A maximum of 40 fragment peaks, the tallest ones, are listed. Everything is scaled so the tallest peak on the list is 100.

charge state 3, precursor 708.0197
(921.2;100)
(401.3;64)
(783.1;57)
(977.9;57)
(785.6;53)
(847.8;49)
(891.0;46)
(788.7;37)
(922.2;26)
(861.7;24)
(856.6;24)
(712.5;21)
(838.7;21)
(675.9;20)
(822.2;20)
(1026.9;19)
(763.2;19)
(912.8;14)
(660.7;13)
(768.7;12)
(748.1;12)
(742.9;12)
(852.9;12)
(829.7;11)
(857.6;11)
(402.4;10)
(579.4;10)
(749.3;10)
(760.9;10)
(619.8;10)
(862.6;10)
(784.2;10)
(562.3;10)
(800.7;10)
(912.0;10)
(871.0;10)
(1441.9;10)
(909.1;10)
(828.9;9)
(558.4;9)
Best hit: APIFETLLDEHGSPVDPER
Reliability: probable, 90%
Chemical formula: C94H144N24O32
Monoisotopic mass: 2121.0378 Da
Matched intensity: 52%
Neutral mass: 2121.037 Da
Assignments:
401.3  y3
712.5  y6
856.6  y8
675.9  y12++
783.1  y14++
847.8  y15++
921.2  y16++
977.9  y17++
558.4  b5
861.7  b16++
838.7  y15-H2O++ or y8-H2O
402.4  y3 iso1
857.6  y8 iso1

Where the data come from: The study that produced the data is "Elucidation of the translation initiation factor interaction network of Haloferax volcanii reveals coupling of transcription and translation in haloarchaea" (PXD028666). The sample originates from Haloferax volcanii. Experimental condition: material: cytoplasmic extract, nickel affinity eluate; extract: His6-tag co-affinity isolation, tryptic digest. The protease here was trypsin. Spectra were acquired by CID fragmentation; the instrument was LTQ Orbitrap Velos. Low-resolution MS/MS; allow 0.5 m/z on fragment masses.